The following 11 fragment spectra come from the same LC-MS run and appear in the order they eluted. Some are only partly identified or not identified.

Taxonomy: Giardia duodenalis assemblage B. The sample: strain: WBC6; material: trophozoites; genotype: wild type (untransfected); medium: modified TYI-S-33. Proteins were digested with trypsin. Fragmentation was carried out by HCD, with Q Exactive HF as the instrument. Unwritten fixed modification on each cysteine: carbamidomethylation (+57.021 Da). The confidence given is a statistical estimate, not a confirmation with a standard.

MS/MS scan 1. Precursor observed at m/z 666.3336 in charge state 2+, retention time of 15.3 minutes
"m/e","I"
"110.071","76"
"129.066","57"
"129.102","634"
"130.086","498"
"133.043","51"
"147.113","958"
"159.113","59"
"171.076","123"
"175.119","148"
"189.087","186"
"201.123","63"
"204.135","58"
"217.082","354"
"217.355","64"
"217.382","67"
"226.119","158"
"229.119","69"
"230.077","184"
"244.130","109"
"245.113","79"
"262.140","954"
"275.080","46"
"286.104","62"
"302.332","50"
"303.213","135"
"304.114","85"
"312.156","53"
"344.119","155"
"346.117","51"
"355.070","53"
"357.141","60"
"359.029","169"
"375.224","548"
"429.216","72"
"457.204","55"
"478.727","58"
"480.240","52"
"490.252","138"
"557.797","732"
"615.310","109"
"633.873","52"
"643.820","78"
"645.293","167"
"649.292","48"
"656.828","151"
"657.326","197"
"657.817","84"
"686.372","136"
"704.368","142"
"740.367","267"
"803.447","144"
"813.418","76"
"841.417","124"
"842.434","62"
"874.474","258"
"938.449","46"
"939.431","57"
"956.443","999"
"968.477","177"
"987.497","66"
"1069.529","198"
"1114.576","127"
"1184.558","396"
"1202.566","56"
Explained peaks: 147.11 y1+, 262.14 y2+, 375.22 y3+, 490.25 y4+, 686.37 y6+, 1114.58 y10+, 557.80 y10++, 615.31 y11++, 217.08 b2+, 304.11 b3+, 645.29 b6+, 841.42 b8+, 956.44 b9+, 478.73 b9++, 1069.53 b10+, 1184.56 b11+, 129.10 y1-H2O+, 130.09 y1-NH3+, 244.13 y2-H2O+, 245.11 y2-NH3+, 286.10 b3-H2O+, 357.14 b4-H2O+, 189.09 a2+, 813.42 a8+, 656.83 p-H2O++, 657.33 p-NH3++, 201.12 internal-DI-CO, 229.12 internal-DI, 312.16 internal-PVD
Proposed peptide: TDSANRPVDIDK as its M+1 isotope
Confidence: high, 99%
Calculated mass: 1329.6525 Da

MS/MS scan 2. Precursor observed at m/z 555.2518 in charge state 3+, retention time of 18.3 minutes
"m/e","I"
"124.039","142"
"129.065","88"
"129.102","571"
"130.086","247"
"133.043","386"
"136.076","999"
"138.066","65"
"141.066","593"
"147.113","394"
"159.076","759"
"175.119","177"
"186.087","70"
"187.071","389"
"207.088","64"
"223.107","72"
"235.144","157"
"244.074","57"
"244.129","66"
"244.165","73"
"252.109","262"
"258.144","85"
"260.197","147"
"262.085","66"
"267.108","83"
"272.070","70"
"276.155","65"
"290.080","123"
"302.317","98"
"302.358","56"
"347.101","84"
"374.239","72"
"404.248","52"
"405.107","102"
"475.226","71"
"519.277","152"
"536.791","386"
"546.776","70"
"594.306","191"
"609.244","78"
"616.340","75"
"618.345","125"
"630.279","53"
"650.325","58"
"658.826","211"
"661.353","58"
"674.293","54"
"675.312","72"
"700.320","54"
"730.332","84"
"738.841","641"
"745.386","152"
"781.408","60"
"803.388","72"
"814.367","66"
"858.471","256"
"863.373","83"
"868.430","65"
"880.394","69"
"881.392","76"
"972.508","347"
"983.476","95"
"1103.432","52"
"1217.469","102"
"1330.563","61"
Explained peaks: 147.11 y1+, 260.20 y2+, 374.24 y3+, 803.39 y7+, 536.79 y9++, 594.31 y10++, 658.83 y11++, 738.84 y12++, 187.07 b2+, 347.10 b3+, 129.10 y1-H2O+, 130.09 y1-NH3+, 730.33 y12-NH3++, 159.08 a2+, 405.11 internal-CED, 133.04 immonium C(cam)
Proposed peptide: GECEDLRGENENLK as its M+1 isotope
Confidence: high, 99%
Calculated mass: 1661.7315 Da

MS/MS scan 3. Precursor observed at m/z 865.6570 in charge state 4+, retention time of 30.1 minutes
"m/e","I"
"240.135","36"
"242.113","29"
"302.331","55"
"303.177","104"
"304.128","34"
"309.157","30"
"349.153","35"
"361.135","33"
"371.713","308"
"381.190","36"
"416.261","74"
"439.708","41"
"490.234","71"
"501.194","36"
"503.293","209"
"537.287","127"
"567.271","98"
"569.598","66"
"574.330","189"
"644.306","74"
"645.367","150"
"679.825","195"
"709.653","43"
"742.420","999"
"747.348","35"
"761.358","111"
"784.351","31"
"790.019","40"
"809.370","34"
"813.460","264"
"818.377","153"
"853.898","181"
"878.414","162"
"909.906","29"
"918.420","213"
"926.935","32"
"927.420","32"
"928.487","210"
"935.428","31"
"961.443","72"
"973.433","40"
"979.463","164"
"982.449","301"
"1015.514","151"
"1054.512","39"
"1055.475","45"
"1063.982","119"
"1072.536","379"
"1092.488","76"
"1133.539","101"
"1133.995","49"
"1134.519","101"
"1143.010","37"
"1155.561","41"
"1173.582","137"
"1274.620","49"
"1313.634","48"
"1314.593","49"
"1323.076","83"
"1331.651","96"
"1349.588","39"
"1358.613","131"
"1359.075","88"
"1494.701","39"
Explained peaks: 303.18 y3+, 416.26 y4+, 503.29 y5+, 574.33 y6+, 645.37 y7+, 742.42 y8+, 371.71 y8++, 813.46 y9+, 928.49 y10+, 1015.51 y11+, 1072.54 y12+, 1173.58 y13+, 1274.62 y14+, 1331.65 y15+, 1494.70 y16+, 381.19 b4+, 537.29 b5+, 878.41 b8+, 439.71 b8++, 979.46 b9+, 490.23 b9++, 1133.54 b11+, 567.27 b11++, 644.31 b13++, 679.83 b14++, 761.36 b15++, 818.38 b16++, 853.90 b17++, 569.60 b17+++, 918.42 b18++, 982.45 b19++, 1063.98 b20++, 709.65 b20+++, 1092.49 b21++, 1143.01 b22++, 1323.08 b26++, 1155.56 y13-H2O+, 1313.63 y15-H2O+, 309.16 b6-NH3++, 961.44 b9-H2O+, 809.37 b16-H2O++, 909.91 b18-NH3++, 973.43 b19-H2O++, 1055.48 b20-NH3++, 1134.00 b22-H2O++, 1349.59 b27-H2O++, 240.14 internal-APA, 349.15 internal-AYN, 361.14 internal-TGSD
Proposed peptide: TAAHRPEDTPGPGAYNAEQYGTTGSDAPAASLAGR as its M+2 isotope
Confidence: high, 99%
Calculated mass: 3456.5931 Da

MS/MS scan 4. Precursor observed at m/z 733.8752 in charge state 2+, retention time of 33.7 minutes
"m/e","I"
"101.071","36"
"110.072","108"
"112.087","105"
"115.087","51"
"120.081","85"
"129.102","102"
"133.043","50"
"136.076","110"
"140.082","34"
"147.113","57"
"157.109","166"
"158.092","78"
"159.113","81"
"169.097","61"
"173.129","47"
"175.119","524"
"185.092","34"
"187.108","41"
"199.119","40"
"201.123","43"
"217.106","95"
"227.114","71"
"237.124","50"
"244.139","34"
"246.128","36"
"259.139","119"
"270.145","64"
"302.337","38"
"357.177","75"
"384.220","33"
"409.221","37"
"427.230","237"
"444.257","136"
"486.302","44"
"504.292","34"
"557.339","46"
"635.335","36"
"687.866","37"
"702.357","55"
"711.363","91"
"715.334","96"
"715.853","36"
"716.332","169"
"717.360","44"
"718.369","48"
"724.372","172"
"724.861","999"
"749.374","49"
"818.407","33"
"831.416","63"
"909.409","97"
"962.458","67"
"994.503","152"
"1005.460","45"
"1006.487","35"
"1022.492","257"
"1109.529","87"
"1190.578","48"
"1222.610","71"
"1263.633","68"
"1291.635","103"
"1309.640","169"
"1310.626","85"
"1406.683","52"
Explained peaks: 175.12 y1+, 444.26 y4+, 557.34 y5+, 831.42 y7+, 962.46 y8+, 1109.53 y9+, 1222.61 y10+, 1309.64 y11+, 244.14 b2+, 504.29 b4+, 635.34 b5+, 749.37 b6+, 909.41 b7+, 1022.49 b8+, 1190.58 b10+, 1291.64 b11+, 157.11 y1-H2O+, 158.09 y1-NH3+, 259.14 y2-NH3+, 427.23 y4-NH3+, 227.11 b2-NH3+, 1005.46 b8-NH3+, 994.50 a8+, 1263.63 a11+, 724.37 p-H2O++, 724.86 p-NH3++, 169.10 internal-PA, 173.13 internal-SI-CO, 201.12 internal-SI, 270.15 internal-PAT, 112.09 immonium R-NH3, 120.08 immonium F, 133.04 immonium C(cam)
Proposed peptide: RSIFMNCLPATR as its M+1 isotope
Confidence: high, 99%
Calculated mass: 1464.7330 Da

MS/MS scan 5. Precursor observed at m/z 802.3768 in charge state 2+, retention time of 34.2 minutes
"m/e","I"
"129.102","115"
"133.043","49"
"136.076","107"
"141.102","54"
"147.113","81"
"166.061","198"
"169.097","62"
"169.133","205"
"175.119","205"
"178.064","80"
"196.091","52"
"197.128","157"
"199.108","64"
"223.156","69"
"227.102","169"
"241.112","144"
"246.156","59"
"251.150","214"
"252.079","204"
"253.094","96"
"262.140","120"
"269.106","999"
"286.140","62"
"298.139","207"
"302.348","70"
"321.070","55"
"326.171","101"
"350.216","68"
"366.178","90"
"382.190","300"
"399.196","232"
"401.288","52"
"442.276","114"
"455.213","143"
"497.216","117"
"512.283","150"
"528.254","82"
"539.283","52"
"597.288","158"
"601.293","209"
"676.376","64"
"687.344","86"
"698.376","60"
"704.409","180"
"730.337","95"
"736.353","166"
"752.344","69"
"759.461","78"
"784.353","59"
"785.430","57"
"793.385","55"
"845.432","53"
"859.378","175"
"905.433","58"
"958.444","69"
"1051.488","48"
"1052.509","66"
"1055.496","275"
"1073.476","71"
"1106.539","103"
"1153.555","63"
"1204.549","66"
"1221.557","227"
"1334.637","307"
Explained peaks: 147.11 y1+, 262.14 y2+, 399.20 y3+, 512.28 y4+, 698.38 y6+, 1106.54 y9+, 1221.56 y10+, 1334.64 y11+, 736.35 y12++, 269.11 b2+, 382.19 b3+, 497.22 b4+, 1204.55 b10+, 129.10 y1-H2O+, 241.11 a2+, 350.22 internal-VLH, 366.18 internal-HLD, 133.04 immonium C(cam)
Proposed peptide: MHLDCTFSVLHDK as its M+1 isotope
Confidence: high, 99%
Calculated mass: 1601.7330 Da

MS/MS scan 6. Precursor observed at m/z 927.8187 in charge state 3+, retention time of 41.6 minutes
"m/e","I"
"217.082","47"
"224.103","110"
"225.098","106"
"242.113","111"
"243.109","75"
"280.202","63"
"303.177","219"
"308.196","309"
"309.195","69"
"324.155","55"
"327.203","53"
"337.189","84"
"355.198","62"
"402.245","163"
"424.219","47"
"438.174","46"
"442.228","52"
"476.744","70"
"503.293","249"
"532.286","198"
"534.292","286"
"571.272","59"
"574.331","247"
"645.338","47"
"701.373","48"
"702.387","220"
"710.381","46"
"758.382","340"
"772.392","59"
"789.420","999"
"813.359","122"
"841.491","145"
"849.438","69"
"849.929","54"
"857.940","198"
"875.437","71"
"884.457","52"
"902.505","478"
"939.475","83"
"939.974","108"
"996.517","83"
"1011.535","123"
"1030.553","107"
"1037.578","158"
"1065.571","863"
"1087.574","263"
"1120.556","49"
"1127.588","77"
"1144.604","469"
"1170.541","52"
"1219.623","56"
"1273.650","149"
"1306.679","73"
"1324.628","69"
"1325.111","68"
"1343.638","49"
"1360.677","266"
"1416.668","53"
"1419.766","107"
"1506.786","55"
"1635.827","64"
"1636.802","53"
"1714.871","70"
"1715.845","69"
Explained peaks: 303.18 y2+, 402.25 y3+, 503.29 y4+, 574.33 y5+, 702.39 y6+, 789.42 y7+, 902.51 y8+, 1030.55 y9+, 1087.57 y10+, 1144.60 y11+, 1273.65 y12+, 1360.68 y13+, 1714.87 y17+, 857.94 y17++, 1011.54 y20++, 225.10 b2+, 532.29 b5+, 758.38 b7+, 476.74 b9++, 1065.57 b10+, 1306.68 b13+, 1419.77 b14+, 710.38 b14++, 1506.79 b15+, 1635.83 b16+, 875.44 b18++, 939.48 b19++, 772.39 y7-NH3+, 1127.59 y11-NH3+, 1343.64 y13-NH3+, 701.37 b14-H2O++, 1037.58 a10+, 217.08 internal-SE, 224.10 internal-PGS-H2O, 242.11 internal-PGS, 243.11 internal-GGQ, 308.20 internal-PPI, 324.16 internal-PEP, 355.20 internal-LPGS, 442.23 internal-PGSLS, 534.29 internal-PPIPE, 571.27 internal-PGSLSE, 939.97 b19++ isotope
Proposed peptide: SHPPIPEPPLPGSLSEGGQISQATVQR as its M+2 isotope
Confidence: high, 99%
Calculated mass: 2778.4301 Da

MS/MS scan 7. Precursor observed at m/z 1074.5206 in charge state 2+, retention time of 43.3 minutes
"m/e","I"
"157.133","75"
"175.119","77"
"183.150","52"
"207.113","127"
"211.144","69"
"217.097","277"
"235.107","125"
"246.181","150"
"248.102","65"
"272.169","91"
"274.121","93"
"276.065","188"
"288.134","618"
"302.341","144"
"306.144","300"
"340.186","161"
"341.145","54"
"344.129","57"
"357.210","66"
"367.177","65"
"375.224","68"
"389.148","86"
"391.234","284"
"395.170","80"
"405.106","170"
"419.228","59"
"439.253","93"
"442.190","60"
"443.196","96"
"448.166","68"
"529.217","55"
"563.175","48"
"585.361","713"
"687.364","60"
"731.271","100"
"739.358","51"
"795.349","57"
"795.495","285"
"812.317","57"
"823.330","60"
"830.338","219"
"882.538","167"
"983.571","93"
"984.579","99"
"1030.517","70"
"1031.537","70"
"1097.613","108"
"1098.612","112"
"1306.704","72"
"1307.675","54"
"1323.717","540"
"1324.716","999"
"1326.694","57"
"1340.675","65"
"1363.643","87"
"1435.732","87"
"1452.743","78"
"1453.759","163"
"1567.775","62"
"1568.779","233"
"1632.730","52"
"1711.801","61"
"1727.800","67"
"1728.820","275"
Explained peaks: 246.18 y2+, 375.22 y3+, 585.36 y5+, 795.50 y7+, 882.54 y8+, 983.57 y9+, 1097.61 y10+, 1323.72 y12+, 1452.74 y13+, 1567.78 y14+, 1727.80 y15+, 235.11 b2+, 306.14 b3+, 419.23 b4+, 823.33 b7+, 357.21 y3-H2O+, 1306.70 y12-NH3+, 1435.73 y13-NH3+, 217.10 b2-H2O+, 288.13 b3-H2O+, 207.11 a2+, 391.23 a4+, 183.15 internal-PL-CO, 211.14 internal-PL, 274.12 internal-IC, 276.07 internal-CD, 340.19 internal-PLE, 341.15 internal-PEN, 389.15 internal-ICD, 405.11 internal-CDE, 439.25 internal-PLEV, 442.19 internal-PENT, 984.58 y9+ isotope, 1098.61 y10+ isotope, 1324.72 y12+ isotope, 1568.78 y14+ isotope
Proposed peptide: FSAICDEPENTSPLPLEVK as its M+2 isotope
Confidence: low, 50%
Other contenders: FSAICDEPEN[Deamidated]TSPLPLEVK as its M+1 isotope - low, 50%
Deamidation and a 13C precursor both add about 1 Da.

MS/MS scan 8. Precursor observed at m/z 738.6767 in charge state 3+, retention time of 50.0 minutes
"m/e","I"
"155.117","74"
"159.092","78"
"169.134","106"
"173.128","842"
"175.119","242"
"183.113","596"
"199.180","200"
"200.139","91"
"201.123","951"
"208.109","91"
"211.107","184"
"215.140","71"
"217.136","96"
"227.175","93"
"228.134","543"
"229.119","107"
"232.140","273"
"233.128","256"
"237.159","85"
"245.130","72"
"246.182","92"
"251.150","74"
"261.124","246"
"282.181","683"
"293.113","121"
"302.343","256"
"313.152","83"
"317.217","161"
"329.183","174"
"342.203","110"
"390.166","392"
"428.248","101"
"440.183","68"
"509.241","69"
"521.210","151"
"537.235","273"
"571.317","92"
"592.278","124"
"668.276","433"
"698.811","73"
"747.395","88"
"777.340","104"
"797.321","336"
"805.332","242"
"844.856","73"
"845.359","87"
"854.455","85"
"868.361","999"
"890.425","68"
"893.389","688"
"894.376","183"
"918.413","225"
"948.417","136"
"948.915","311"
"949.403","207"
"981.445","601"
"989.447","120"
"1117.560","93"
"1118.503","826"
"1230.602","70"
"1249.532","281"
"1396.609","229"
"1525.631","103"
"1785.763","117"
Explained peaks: 175.12 y1+, 232.14 y2+, 521.21 y4+, 668.28 y5+, 797.32 y6+, 868.36 y7+, 981.45 y8+, 1118.50 y9+, 1249.53 y10+, 1396.61 y11+, 698.81 y11++, 1525.63 y12+, 844.86 y13++, 1785.76 y14+, 893.39 y14++, 201.12 b2+, 428.25 b4+, 390.17 y6-H2O++, 948.42 y15-H2O++, 948.92 y15-NH3++, 183.11 b2-H2O+, 282.18 b3-H2O+, 918.41 b15-NH3++, 173.13 a2+, 200.14 internal-VQ-CO, 228.13 internal-VQ, 233.13 internal-PY-CO, 251.15 internal-HL, 261.12 internal-PY, 293.11 internal-YE, 329.18 internal-TVQ, 440.18 internal-YEF, 537.24 internal-PYEF, 805.33 internal-PYEFMH, 845.36 y13++ isotope
Proposed peptide: VTVQPYEFMHLAEFCEGR as its M+1 isotope
Confidence: high, 99%
Calculated mass: 2212.0081 Da

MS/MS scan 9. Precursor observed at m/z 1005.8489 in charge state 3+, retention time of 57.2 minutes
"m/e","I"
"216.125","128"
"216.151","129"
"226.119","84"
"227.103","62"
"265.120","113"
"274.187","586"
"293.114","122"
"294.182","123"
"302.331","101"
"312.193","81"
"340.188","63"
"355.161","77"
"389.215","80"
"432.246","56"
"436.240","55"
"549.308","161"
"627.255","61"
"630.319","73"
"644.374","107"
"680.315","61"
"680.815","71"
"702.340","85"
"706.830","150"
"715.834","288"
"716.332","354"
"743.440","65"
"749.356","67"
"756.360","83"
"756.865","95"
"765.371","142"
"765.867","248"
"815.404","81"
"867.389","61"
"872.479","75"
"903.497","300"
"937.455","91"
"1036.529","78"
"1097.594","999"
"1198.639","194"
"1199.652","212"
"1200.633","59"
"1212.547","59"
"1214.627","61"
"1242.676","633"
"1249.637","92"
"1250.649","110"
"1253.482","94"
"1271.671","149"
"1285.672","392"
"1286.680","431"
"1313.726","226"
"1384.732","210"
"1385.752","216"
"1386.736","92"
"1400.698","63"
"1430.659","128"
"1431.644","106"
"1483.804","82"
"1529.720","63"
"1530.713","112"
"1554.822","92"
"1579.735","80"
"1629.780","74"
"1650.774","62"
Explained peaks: 274.19 y2+, 389.22 y3+, 644.37 y6+, 743.44 y7+, 872.48 y8+, 1097.59 y10+, 549.31 y10++, 1198.64 y11+, 1285.67 y12+, 1384.73 y13+, 1483.80 y14+, 867.39 b8+, 1212.55 b11+, 680.32 b12++, 1430.66 b13+, 715.83 b13++, 1529.72 b14+, 765.37 b14++, 706.83 b13-H2O++, 756.36 b14-H2O++, 226.12 internal-PQ, 355.16 internal-PQE, 680.82 b12++ isotope, 716.33 b13++ isotope, 756.87 b14-H2O++ isotope, 765.87 b14++ isotope, 1199.65 y11+ isotope, 1286.68 y12+ isotope, 1530.71 b14+ isotope
Proposed peptide: ETDPSVHTPTFFAVVVSTPQEVALADVR as its M+3 isotope
Confidence: high, 99%
Calculated mass: 3011.5240 Da

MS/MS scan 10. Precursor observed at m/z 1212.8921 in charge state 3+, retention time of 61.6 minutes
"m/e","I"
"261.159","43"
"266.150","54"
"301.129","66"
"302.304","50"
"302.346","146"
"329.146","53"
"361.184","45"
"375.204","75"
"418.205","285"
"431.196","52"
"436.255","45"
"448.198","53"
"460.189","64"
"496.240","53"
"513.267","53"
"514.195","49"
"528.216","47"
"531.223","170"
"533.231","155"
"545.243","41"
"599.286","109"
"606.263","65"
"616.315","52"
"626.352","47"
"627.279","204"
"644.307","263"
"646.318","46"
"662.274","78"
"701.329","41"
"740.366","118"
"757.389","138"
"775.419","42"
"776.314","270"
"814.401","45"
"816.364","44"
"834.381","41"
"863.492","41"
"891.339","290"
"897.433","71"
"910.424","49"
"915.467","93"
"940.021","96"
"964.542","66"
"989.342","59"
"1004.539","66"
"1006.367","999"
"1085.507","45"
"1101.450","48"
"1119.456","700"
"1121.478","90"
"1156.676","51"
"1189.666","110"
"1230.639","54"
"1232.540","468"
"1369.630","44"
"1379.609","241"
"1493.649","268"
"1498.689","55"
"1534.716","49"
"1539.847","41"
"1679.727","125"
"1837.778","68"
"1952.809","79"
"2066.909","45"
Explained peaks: 361.18 y3+, 418.21 y4+, 533.23 y5+, 662.27 y6+, 776.31 y7+, 891.34 y8+, 1006.37 y9+, 1119.46 y10+, 1232.54 y11+, 1379.61 y12+, 1493.65 y13+, 431.20 b4+, 545.24 b5+, 644.31 b6+, 757.39 b7+, 915.47 b9+, 989.34 y9-NH3+, 1101.45 y10-H2O+, 528.22 b5-NH3+, 627.28 b6-NH3+, 740.37 b7-NH3+, 1534.72 b16-H2O+, 616.32 a6+, 261.16 internal-FL, 329.15 internal-DNV, 375.20 internal-NFL, 460.19 internal-MDNV
Proposed peptide: IAMDNVLGTSTYSGAALDGTW[Oxidation]NFLIDDNEDGDAR as its M+3 isotope
Confidence: fairly high, 90%
Calculated mass: 3632.6213 Da

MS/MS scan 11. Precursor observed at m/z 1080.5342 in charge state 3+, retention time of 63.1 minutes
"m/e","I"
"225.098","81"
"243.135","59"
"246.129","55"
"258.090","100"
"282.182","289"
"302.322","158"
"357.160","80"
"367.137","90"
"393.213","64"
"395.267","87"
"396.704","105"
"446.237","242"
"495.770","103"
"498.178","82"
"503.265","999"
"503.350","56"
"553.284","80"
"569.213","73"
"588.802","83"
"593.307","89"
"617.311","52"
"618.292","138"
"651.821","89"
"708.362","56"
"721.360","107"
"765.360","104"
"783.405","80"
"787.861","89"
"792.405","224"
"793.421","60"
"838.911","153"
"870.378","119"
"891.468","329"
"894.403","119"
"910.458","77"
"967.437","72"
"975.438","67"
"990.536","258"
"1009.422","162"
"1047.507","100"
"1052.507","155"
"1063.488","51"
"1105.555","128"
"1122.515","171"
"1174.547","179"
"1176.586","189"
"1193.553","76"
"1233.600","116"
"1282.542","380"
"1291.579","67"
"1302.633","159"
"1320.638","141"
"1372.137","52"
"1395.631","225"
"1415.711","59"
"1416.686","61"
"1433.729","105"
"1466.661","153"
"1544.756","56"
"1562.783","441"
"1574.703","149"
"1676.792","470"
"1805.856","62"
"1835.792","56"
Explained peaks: 503.27 y4+, 618.29 y5+, 765.36 y6+, 894.40 y7+, 1009.42 y8+, 1122.52 y9+, 1282.54 y10+, 1395.63 y11+, 1466.66 y12+, 1676.79 y14+, 838.91 y14++, 1805.86 y15+, 1174.55 y21++, 1415.71 y26++, 225.10 b2+, 593.31 b6+, 721.36 b7+, 792.41 b8+, 396.70 b8++, 891.47 b9+, 446.24 b9++, 990.54 b10+, 495.77 b10++, 1105.56 b11+, 553.28 b11++, 1176.59 b12+, 588.80 b12++, 1233.60 b13+, 617.31 b13++, 1320.64 b14+, 1433.73 b15+, 1562.78 b16+, 1302.63 b14-H2O+, 651.82 b14-H2O++, 1416.69 b15-NH3+, 708.36 b15-H2O++, 1544.76 b16-H2O+, 243.14 internal-LE, 258.09 internal-PC, 282.18 internal-PLA, 357.16 internal-PCV, 395.27 internal-PLAI
Proposed peptide: HSPSLAQAVVDAGSLEPLAICLDEFDPCVK as its M+1 isotope
Confidence: high, 99%
Calculated mass: 3237.5686 Da